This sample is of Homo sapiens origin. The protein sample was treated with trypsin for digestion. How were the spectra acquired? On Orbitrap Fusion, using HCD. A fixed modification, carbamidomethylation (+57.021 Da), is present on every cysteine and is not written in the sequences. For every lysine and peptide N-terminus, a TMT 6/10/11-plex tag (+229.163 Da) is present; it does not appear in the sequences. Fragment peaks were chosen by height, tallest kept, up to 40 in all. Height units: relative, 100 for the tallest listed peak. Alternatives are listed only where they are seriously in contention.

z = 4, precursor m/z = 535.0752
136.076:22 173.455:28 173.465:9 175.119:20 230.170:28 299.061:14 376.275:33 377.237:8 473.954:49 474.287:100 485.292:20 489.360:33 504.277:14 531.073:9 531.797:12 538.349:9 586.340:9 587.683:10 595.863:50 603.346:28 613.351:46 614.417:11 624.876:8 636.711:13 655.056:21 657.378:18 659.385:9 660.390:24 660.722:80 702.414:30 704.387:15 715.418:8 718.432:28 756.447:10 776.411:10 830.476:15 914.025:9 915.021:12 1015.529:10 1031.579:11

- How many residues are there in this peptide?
  12 residues in total.

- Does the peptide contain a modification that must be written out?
  Yes. The peptide carries the following: deamidation on N6.

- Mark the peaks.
  y1 at 175.119 | y6²⁺ at 474.287 | y7²⁺ at 531.797 | y8³⁺ at 473.954 | y11³⁺ at 587.683 | b1 at 377.237 | b4 at 718.432 | b5²⁺ at 538.349 | b6²⁺ at 595.863 | b8²⁺ at 704.387 | b11³⁺ at 655.056 | y3-NH3 at 614.417 | cleaved tag at 230.170

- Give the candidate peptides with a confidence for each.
  #1 FLIDKN[Deamidated]GCVVKR 99%

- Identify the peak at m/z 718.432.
  That's b4 at m/z 718.432, in other words the first 4 residues (FLID), charge 1+.

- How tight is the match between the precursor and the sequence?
  Using the theoretical m/z of 535.0747, one obtains an error of +0.9 ppm.

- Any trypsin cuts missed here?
  The chain stayed uncut after K5 and K11, which makes 2.

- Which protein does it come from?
  Phospholipid hydroperoxide glutathione peroxidase GPX4 (GPX4, P36969), residues 168 to 179.